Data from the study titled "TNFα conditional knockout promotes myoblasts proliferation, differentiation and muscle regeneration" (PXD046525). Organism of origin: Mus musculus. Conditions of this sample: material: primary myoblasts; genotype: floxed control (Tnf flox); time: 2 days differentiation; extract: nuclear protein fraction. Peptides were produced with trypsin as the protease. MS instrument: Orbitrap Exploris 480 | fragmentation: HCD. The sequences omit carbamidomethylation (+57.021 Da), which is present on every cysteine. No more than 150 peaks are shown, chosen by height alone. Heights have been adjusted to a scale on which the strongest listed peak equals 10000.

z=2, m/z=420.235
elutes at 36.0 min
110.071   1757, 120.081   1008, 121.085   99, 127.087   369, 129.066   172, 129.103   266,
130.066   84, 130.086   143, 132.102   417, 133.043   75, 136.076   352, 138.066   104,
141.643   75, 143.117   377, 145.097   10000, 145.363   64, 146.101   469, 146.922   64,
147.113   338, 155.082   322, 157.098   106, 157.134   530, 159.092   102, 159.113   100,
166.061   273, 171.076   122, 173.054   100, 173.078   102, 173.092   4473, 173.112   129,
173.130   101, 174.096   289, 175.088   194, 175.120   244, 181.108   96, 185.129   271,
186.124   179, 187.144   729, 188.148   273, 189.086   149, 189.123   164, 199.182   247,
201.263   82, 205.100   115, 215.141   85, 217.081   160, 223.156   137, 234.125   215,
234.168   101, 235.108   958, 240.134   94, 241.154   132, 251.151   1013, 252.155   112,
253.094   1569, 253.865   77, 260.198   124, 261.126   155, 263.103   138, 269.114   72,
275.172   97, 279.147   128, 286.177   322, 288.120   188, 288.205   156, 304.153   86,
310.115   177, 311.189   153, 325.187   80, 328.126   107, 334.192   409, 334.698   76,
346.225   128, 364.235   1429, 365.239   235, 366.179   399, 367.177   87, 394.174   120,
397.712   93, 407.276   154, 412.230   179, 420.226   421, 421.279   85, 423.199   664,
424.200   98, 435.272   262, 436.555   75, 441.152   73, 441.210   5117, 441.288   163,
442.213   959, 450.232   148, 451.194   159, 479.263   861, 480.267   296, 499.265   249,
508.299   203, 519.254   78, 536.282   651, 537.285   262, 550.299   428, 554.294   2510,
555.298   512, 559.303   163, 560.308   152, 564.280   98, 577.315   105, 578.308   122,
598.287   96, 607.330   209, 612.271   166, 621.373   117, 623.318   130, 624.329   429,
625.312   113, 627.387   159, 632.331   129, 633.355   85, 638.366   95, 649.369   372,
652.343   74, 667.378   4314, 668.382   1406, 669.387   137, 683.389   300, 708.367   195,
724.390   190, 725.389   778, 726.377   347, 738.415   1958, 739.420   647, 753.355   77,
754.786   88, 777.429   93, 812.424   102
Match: TALIHDGL
Probability: 99%
Modified residues: none
Formula: C37H62N10O12
Calculated monoisotopic mass: 838.4549 Da
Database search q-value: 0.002
Taxon: Mus musculus
Measured neutral mass: 838.455 Da
Cleavage: one end was not made by the enzyme
Identified fragments:
| m/z | ion |
|---|---|
| 145.10 | a2 |
| 441.21 | y4 |
| 173.09 | b2 |
| 667.38 | y6 |
| 554.29 | y5 |
| 738.42 | y7 |
| 110.07 | imm H |
| 253.09 | int(HD) |
| 364.24 | int(LIH) |
| 668.38 | y6 isotope |
| 251.15 | int(IH) |
| 442.21 | y4 isotope |
| 479.26 | int(LIHD) |
| 423.20 | y4-H2O |
| 536.28 | y5-H2O |
| 739.42 | y7 isotope |
| 157.13 | int(AL-CO) |
| 555.30 | y5 isotope |
| 146.10 | a2 isotope |
| 132.10 | y1 |
| 334.19 | y6²⁺ |
| 366.18 | int(IHD) |
| 649.37 | y6-H2O |
| 286.18 | b3 |
| 155.08 | b2-H2O |
| 480.27 | int(LIHD) isotope |
| 174.10 | b2 isotope |
| 185.13 | int(AL) |
| 537.29 | y5-H2O isotope |
| 435.27 | int(ALIH) |
| 365.24 | int(LIH) isotope |
| 708.37 | b7 |
| 310.12 | int(HDG) |
| 189.12 | y2 |
| 669.39 | y6 2nd isotope |
| 223.16 | int(IH-CO) |
| 252.16 | int(IH) isotope |
| 173.05 | int(DG) |
| 424.20 | y4-H2O isotope |
| 304.15 | y3 |
| 325.19 | y6-H2O²⁺ |